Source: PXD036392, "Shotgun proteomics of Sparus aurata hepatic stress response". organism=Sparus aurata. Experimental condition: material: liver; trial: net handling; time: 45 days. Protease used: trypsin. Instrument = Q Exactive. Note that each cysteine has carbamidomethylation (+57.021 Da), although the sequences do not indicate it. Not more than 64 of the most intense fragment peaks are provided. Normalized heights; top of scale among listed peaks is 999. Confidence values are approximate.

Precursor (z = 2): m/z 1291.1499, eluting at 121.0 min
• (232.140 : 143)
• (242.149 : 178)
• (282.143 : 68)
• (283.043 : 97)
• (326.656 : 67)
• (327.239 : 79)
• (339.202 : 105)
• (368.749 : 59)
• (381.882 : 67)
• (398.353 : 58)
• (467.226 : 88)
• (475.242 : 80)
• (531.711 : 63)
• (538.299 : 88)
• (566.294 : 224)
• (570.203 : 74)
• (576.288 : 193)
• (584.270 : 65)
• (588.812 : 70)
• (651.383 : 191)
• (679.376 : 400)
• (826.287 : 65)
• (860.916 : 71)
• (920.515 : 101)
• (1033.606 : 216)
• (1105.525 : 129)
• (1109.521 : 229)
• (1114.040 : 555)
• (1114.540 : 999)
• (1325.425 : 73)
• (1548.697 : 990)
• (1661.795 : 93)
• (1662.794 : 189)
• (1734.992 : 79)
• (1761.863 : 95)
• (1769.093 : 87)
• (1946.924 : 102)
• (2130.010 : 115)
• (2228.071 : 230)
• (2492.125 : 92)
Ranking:
1. LGALPPSGQVLPNNNPCYITGWGR - strong
Elemental formula: C115H177N33O33S
Calculated monoisotopic mass: 2580.2907 Da
Precursor mass error: -2.1 ppm
Observed mass: 2580.285 Da
Explained peaks: y2+ (232.140), b3+ (242.149), int. PPS (282.143), int. GALP (339.202), int. PPSGQ (467.226), y4+ (475.242), int. PPSGQV (566.294), y5+ (576.288), b10+ (920.515), b11+ (1033.606), y20-NH3++ (1105.525), y9+ (1109.521), y20++ (1114.040), y20++ 13C (1114.540), y13+ (1548.697), y14+ (1661.795), y19+ (2130.010)